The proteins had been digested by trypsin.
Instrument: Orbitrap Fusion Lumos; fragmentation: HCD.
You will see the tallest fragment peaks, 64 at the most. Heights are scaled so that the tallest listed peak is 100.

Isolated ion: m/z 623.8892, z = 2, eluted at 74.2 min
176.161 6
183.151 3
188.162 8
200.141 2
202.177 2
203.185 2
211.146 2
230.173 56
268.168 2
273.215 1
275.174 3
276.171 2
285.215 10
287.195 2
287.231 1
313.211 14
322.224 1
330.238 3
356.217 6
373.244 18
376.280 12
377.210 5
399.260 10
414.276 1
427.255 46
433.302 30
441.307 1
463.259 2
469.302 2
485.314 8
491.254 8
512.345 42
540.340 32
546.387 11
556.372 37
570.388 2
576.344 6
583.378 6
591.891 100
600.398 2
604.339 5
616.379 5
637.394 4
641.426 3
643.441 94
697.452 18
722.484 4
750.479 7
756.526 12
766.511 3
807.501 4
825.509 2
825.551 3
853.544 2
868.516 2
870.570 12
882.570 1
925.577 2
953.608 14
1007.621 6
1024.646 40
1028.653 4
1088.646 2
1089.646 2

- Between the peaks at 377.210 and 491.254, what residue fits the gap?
  Observed 114.044, residue mass 114.043, matched to asparagine (N).

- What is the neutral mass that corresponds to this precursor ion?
  1245.764 Da, i.e. (m/z − 1.00728) × 2.

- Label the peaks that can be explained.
  230.173 intact tag; 268.168 internal PLG; 322.224 y4^2; 376.280 y1; 377.210 b1; 427.255 b2-CH4SO; 433.302 y2; 463.259 a2; 491.254 b2; 540.340 b3-CH4SO; 546.387 y3; 576.344 a3; 591.891 prec-CH4SO^2; 604.339 b3; 637.394 b4-CH4SO; 643.441 y4; 750.479 b5-CH4SO; 756.526 y5; 807.501 b6-CH4SO; 853.544 y6-NH3; 870.570 y6

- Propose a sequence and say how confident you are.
  1. [TMT6plex]-M[Oxidation]NLPLGK[TMT6plex] - very high

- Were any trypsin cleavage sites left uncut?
  No missed cleavages.

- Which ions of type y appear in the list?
  y1, y2, y3, y4, y5 and y6.